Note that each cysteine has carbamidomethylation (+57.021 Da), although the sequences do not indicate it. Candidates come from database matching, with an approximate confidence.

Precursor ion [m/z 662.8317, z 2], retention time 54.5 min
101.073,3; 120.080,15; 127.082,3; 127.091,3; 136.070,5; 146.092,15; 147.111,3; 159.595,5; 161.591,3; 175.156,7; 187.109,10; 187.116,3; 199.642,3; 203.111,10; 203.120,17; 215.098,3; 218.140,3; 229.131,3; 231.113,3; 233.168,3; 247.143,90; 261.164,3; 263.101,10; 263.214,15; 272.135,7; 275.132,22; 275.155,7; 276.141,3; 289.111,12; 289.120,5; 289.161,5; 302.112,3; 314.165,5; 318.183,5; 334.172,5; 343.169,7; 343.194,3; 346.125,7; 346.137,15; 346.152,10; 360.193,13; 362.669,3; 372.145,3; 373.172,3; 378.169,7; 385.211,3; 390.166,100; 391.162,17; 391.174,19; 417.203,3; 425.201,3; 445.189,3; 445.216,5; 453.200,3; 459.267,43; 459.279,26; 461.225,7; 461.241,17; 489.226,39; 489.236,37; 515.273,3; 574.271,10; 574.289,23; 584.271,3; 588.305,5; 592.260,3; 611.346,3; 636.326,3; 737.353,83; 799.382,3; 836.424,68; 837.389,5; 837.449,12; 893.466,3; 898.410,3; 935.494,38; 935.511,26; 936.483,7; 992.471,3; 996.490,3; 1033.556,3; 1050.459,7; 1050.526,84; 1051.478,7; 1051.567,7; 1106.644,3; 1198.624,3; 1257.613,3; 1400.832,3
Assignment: [+26.0157]-TFDVVYDVAGGR, 0.85
Mods: an acetaldehyde adduct on the N-terminus; Calculated mass: 1323.6459 Da; Precursor mass error: +2.2 ppm; Cleavages seen: 8 of 11; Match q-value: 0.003; Measured neutral mass: 1323.649 Da; Order not fixed by the main ion series: T1-F2, G10-R12
Explained peaks: y3 289.161, y4 360.193, y5 459.267, y6 574.289, y7 737.353, y8 836.424, y9 935.494, y10 1050.526, b2 275.132, b3 390.166, b4 489.236, b5 588.305, y3-NH3 272.135, y4-NH3 343.169, b3-H2O 372.145, a2 247.143, a4 461.241, int DV-CO 187.109, int DV 215.098, int FD 263.101, int VYD 378.169, imm. F 120.080, b3 13C 391.174, y9 13C 936.483

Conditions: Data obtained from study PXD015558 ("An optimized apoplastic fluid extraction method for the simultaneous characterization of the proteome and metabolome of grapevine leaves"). This sample is of Vitis vinifera origin. Cleaved with trypsin. Analysis was carried out on TripleTOF 6600.